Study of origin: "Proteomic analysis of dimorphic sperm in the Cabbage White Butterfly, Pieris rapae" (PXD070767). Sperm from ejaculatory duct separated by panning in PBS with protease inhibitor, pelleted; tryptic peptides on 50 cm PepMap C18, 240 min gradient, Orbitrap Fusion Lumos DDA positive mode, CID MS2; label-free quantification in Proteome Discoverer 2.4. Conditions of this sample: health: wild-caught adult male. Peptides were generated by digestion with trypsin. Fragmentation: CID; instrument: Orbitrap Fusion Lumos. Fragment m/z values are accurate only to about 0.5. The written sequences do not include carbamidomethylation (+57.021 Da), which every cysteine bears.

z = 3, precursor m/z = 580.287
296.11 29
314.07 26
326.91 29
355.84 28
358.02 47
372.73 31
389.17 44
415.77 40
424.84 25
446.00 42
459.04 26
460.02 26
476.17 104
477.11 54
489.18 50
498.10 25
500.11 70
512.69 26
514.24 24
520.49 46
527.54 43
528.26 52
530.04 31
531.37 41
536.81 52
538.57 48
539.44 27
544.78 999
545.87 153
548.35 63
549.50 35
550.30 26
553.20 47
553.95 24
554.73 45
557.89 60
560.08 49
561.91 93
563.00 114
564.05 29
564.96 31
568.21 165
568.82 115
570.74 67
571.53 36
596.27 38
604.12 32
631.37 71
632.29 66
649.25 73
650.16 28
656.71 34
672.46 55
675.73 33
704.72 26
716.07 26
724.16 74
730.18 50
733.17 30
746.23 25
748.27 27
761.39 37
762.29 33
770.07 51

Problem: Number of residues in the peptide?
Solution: Number of residues: 16.

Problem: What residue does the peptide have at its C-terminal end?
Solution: Lysine [K].

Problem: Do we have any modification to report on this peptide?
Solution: None.

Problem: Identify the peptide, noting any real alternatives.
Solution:
1. VTIYATLEDEQSGANK, probability 0.99

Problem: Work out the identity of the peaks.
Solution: [(389.17, "y4"), (476.17, "y5"), (568.21, "b10++"), (649.25, "b6"), (650.16, "b6 isotope")]

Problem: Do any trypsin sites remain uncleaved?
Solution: None.

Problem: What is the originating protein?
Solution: Uncharacterized protein (PIBRA_LOCUS13694, A0A9P0TXQ8, Pieris brassicae), residues 14 to 29; number of other genes with the same peptide: 1.